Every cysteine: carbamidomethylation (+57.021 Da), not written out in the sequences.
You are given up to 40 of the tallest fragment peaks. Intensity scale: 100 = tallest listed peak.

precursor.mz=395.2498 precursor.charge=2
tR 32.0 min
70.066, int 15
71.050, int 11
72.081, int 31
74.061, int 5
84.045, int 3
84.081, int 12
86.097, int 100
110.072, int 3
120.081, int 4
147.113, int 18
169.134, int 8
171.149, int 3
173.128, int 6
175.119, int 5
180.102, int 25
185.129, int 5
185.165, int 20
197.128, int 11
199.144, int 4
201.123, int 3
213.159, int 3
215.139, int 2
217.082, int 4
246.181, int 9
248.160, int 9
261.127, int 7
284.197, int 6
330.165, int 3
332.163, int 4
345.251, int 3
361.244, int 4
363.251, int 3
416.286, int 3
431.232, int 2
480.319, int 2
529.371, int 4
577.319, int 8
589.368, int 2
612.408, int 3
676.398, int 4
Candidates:
1) LM(+15.99)LAVVK (99%)
Modifications: oxidation on M2; Formula: C36H68N8O9S; Backbone bonds with an ion: 5 of 6; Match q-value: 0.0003; Measured neutral mass: 788.485 Da; Stretches of unproven order: L1-M2
Peaks accounted for: 72.081 -> V immonium, 84.081 -> K-NH3 immonium, 86.097 -> L/I immonium, 147.113 -> y1+, 171.149 -> VV-CO internal, 185.129 -> LA internal, 197.128 -> b2-CH4SO+, 199.144 -> VV internal, 246.181 -> y2+, 261.127 -> b2+, 284.197 -> LAV internal, 332.163 -> M(+15.99)LA internal, 345.251 -> y3+, 363.251 -> p-CH4SO++, 416.286 -> y4+, 431.232 -> M(+15.99)LAV internal, 480.319 -> b5-CH4SO+, 529.371 -> y5+, 612.408 -> y6-CH4SO+

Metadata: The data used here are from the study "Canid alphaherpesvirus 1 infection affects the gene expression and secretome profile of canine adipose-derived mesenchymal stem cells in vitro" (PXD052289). The sample derives from Canis lupus familiaris. The sample was digested using trypsin. These spectra were measured on Q Exactive Plus.